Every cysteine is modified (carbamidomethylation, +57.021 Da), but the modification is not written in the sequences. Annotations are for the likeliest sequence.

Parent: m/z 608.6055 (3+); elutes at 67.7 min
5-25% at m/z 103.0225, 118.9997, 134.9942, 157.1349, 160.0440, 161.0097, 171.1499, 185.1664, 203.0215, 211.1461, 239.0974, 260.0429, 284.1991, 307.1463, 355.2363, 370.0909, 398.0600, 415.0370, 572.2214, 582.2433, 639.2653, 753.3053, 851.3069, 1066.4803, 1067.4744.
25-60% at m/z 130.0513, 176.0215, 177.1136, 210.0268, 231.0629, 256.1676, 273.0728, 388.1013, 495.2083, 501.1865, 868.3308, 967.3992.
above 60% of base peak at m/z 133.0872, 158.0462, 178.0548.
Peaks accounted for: [(967.3992, "y9"), (231.0629, "b2"), (868.3308, "y8"), (495.2083, "y4"), (307.1463, "y2"), (639.2653, "y6"), (582.2433, "y5"), (753.3053, "y7"), (1067.4744, "y10 isotope"), (1066.4803, "y10"), (851.3069, "y8-NH3"), (284.1991, "int. ALV")]
Sequence: DDELTALVVDNGSGMCK
Confidence in the match: 90%
Molecular formula: C73H122N20O30S2; Theoretical neutral mass: 1822.8077 Da; Share of listed intensity explained: 25%; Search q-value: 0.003; Species: Mus musculus; Specificity: one end was not made by the enzyme; Residues the ladder does not order: E3-L7, G14-M15, C16-K17

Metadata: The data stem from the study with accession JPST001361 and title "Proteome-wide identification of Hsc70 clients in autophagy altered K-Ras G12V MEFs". The origin of the sample is Mus musculus. Digest: trypsin. Acquired on Q Exactive.